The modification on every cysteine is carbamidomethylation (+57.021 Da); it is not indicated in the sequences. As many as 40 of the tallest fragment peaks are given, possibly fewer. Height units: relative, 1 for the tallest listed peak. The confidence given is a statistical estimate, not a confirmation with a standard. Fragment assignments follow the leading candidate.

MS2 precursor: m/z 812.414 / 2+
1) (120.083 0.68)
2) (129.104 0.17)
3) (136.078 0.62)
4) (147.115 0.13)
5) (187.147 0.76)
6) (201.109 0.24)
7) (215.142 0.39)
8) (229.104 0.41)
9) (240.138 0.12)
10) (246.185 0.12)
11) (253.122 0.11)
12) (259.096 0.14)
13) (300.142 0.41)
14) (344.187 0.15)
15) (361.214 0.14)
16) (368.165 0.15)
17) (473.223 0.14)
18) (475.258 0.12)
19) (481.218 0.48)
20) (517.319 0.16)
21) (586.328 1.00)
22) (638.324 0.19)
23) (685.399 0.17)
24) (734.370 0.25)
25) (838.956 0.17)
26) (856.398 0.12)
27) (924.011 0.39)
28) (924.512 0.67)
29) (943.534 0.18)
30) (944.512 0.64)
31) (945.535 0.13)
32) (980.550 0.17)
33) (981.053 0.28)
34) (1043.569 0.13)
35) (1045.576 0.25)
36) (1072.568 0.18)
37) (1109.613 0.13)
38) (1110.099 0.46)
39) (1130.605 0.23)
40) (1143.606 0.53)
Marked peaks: 253.12: y2+ +AY | 481.22: y4+ +PM | 734.37: b8+ | 944.51: b10+ +PL | 1072.57: b12+ +GA | 1143.61: b13+ +A | 240.14: int. AAP | 300.14: int. APM | 136.08: immonium Y
Candidate peptides:
1. ANSGHPGLPLGAAPMAY, medium, 80%
2. other, very low, 20%
Measured neutral mass: 1622.813 Da

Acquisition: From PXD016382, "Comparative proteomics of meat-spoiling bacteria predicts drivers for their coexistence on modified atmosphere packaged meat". Cleaved with trypsin. Mass spectrometer: Q Exactive HF-X. Fragmentation method: HCD.